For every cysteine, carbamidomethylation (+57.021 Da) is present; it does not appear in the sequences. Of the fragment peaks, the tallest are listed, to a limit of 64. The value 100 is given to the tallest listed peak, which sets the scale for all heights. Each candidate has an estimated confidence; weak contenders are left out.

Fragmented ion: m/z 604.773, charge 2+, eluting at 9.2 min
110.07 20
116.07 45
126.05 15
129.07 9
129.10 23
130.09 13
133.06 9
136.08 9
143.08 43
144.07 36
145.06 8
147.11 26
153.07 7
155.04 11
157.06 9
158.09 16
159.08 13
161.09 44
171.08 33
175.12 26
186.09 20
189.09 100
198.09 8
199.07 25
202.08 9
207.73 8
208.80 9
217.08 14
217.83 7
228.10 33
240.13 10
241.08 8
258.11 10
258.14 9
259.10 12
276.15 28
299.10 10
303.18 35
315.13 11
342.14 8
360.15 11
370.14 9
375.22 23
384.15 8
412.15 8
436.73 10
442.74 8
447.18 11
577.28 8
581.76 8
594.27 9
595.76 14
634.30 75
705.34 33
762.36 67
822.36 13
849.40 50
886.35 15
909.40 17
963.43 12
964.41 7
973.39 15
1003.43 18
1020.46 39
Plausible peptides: {"STGNSGAGSDVEK": "near certain, 99%"}
Modifications: none
Chemical formula: C46H77N15O23
Calculated monoisotopic mass: 1207.5317 Da
Share of listed intensity explained: 59%
Bonds covered: 10 of 12
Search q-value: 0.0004
Neutral mass: 1207.531 Da
Peaks accounted for: 129.07 int GA | 129.10 y1-H2O | 130.09 y1-NH3 | 145.06 int SG | 147.11 y1 | 159.08 int TG | 161.09 a2 | 171.08 b2-H2O | 186.09 int GAG | 189.09 b2 | 202.08 int NS | 228.10 b3-H2O | 258.14 y2-H2O | 259.10 int GNS | 276.15 y2 | 342.14 b4-H2O | 360.15 b4 | 375.22 y3 | 447.18 b5 | 577.28 y5 | 595.76 parent-H2O 2+ | 634.30 y6 | 705.34 y7 | 762.36 y8 | 849.40 y9 | 963.43 y10 | 1003.43 y11-NH3 | 1020.46 y11

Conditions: The digesting enzyme was trypsin. Note that the data were acquired on Q Exactive with HCD fragmentation.